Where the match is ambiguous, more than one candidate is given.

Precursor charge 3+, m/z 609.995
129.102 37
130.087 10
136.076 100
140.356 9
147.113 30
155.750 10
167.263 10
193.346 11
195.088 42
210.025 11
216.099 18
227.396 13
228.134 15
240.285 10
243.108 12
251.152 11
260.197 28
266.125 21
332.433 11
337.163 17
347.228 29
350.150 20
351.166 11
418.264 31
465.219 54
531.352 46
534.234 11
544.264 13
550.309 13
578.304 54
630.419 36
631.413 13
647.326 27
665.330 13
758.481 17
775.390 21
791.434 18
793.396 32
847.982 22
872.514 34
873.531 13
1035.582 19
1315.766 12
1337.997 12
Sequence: GHAAQLSQYNQVLASLK
Confidence: 99%
Lower-ranked matches: none
Modified residues: none | Calculated monoisotopic mass: 1826.9639 Da | Intensity explained: 77% | Bonds covered: 15 of 16 | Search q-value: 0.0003 | Source protein: Chromosome partition protein MukB (mukB, Q8XDG0) | Taxon: Escherichia coli | Observed mass: 1826.963 Da
Identified fragments:
* 129.102 = y1-H2O
* 130.087 = y1-NH3
* 136.076 = imm(Y)
* 147.113 = y1
* 195.088 = b2
* 216.099 = SQ internal
* 228.134 = QV internal
* 243.108 = NQ internal
* 260.197 = y2
* 266.125 = b3
* 337.163 = b4
* 347.228 = y3
* 418.264 = y4
* 465.219 = b5
* 531.352 = y5
* 534.234 = QYNQ internal
* 550.309 = a6
* 578.304 = b6
* 630.419 = y6
* 647.326 = b7-H2O
* 665.330 = b7
* 758.481 = y7
* 775.390 = b8-H2O
* 793.396 = b8
* 872.514 = y8
* 1035.582 = y9

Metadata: Organisms in this study: Escherichia coli and Saccharomyces cerevisiae. Sample details: material: recombinant Trx-Pol32 RBM (aa 248-264) fusion protein expressed in E. coli; treatment: in vitro kinase reaction with TAP-tagged Cdc7. Proteolysis was carried out with trypsin. Instrument used: Orbitrap Exploris 480. Fragmentation used: HCD.